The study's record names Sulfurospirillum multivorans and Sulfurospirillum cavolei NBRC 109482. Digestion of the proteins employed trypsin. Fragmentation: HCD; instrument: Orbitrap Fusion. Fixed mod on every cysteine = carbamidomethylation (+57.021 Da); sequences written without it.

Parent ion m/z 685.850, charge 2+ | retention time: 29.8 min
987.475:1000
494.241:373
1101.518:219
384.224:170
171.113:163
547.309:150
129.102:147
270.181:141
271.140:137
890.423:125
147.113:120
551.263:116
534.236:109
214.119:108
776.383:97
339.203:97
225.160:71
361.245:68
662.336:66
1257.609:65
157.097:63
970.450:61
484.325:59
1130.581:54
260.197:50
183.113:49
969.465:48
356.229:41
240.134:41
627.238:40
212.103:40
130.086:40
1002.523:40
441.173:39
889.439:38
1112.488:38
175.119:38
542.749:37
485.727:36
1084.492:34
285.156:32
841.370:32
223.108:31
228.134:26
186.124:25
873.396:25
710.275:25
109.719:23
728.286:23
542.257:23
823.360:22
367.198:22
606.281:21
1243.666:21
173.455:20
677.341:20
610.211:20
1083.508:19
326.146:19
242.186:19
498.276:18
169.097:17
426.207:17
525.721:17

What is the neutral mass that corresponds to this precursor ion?
The value is 1369.685 Da, the product of (m/z − 1.00728) and 2.

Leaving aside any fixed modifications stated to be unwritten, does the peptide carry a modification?
Negative.

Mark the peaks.
147.11 [y1], 260.20 [y2], 361.25 [y3], 547.31 [y5], 662.34 [y6], 776.38 [y7], 890.42 [y8], 987.48 [y9], 494.24 [y9++], 1101.52 [y10], 551.26 [y10++], 1257.61 [y12], 171.11 [b2], 270.18 [b3], 384.22 [b4], 129.10 [y1-H2O], 130.09 [y1-NH3], 873.40 [y8-NH3], 969.47 [y9-H2O], 970.45 [y9-NH3], 485.73 [y9-NH3++], 1083.51 [y10-H2O], 1084.49 [y10-NH3], 542.26 [y10-H2O++], 542.75 [y10-NH3++], 367.20 [b4-NH3], 242.19 [a3], 356.23 [a4], 677.34 [parent-NH3++], 157.10 [GV internal], 186.12 [VN-CO internal], 212.10 [NP internal], 214.12 [VN internal], 271.14 [GVN internal], 326.15 [NPN internal], 441.17 [PNND internal], 627.24 [PNNDGE internal]

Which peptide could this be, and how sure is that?
1. IGVNPNNDGETIK | 0.99

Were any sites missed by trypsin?
No site was missed.

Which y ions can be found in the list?
y1, y2, y3, y5, y6, y7, y8, y9, y10 and y12.

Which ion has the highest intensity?
Identity of m/z 987.475: y9 - the last 9 residues (PNNDGETIK), charge 1+.